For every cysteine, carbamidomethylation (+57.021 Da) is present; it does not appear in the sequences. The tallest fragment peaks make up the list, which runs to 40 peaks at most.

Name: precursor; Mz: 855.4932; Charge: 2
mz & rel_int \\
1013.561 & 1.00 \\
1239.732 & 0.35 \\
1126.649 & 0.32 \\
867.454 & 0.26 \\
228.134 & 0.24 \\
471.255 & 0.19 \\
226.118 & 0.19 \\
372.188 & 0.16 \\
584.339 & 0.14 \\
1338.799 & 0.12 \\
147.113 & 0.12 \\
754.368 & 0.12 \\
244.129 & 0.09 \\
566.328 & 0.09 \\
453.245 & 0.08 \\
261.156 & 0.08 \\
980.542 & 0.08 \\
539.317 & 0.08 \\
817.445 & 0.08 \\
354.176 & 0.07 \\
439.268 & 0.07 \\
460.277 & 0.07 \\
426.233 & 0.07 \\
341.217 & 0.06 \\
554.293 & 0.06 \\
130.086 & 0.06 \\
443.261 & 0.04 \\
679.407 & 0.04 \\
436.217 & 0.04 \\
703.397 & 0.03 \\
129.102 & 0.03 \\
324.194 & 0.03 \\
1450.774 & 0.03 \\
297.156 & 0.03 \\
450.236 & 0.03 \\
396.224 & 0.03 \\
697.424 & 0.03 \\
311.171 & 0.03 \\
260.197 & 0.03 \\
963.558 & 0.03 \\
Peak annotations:
y9 1013.561
y11 1239.732
y10 1126.649
VQ internal 228.134
b5 471.255
b3-H2O 226.118
b4 372.188
b6 584.339
y12 1338.799
y1 147.113
b3 244.129
b6-H2O 566.328
b5-H2O 453.245
y7 817.445
b4-H2O 354.176
PVNK internal 439.268
y4 460.277
QVL internal 341.217
PVNKD internal 554.293
y1-NH3 130.086
a5 443.261
b7-H2O 679.407
y6 703.397
y1-H2O 129.102
b14 1450.774
b7 697.424
PVN internal 311.171
y2 260.197
Match: GSVQVLLPVNKDEAIK
Confidence: 0.99
Runners-up: none in contention
Mods: none; Molecular formula: C76H132N20O24; Calculated mass: 1708.9723 Da; Error: -0.3 ppm; Intensity explained: 82%; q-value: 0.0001; Measured neutral mass: 1708.972 Da; Residues the ladder does not order: G1-V3, P8-V9, K11-D12, E13-A14

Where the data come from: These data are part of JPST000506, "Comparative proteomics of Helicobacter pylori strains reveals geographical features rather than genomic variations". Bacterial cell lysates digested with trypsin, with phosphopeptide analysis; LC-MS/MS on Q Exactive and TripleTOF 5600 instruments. Cleavage enzyme: trypsin.